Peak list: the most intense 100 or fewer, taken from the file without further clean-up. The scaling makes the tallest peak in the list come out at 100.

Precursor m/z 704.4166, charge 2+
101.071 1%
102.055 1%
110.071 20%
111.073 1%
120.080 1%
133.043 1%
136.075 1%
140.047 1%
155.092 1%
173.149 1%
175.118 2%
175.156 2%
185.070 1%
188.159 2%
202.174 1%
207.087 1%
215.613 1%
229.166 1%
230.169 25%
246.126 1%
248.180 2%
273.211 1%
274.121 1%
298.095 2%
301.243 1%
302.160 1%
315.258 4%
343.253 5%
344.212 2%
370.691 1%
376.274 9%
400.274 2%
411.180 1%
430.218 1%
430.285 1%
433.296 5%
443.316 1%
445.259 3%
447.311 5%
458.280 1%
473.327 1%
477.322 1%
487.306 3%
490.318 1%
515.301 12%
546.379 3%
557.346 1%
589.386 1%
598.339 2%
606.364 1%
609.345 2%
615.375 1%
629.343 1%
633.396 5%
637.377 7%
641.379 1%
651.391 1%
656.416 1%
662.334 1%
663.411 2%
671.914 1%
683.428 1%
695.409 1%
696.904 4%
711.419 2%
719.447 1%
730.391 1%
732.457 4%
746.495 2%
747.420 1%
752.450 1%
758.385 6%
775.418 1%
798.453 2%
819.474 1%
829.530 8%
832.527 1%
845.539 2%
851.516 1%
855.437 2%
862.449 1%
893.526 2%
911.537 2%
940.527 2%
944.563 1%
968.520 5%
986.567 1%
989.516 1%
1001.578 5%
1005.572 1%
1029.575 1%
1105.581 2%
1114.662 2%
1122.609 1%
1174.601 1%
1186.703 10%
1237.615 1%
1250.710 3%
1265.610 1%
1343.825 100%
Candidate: [+229.1629]-LGDM[+15.9949]LSLGK[+229.1629] (very high, 99%)
Modifications: a TMT 6/10/11-plex tag on the N-terminus, oxidation on M4 and a TMT 6/10/11-plex tag on K9
Monoisotopic mass: 1406.8209 Da
Error: -1.6 ppm
Share of listed intensity explained: 29%
Bond coverage: 8 of 8
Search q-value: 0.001
Organism: Nematostella vectensis
Stretches of unproven order: none
Annotation: 230.17 (tag ion); 515.30 (b3); 376.27 (y1); 829.53 (y6-CH4SO); 343.25 (b1); 433.30 (y2); 1001.58 (y8-CH4SO); 315.26 (a1); 546.38 (y3); 487.31 (a3); 746.50 (y5); 798.45 (b6-CH4SO); 711.42 (b5-CH4SO); 911.54 (b7-CH4SO); 400.27 (b2); 893.53 (y6); 598.34 (b4-CH4SO); 695.41 (p-H2O 2+); 944.56 (y7-CH4SO); 662.33 (b4); 747.42 (a5); 862.45 (b6); 775.42 (b5)

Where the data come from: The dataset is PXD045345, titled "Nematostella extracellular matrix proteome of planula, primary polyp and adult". Origin (species): Nematostella vectensis. Protein digestion was performed with trypsin. The instrument used was Q Exactive.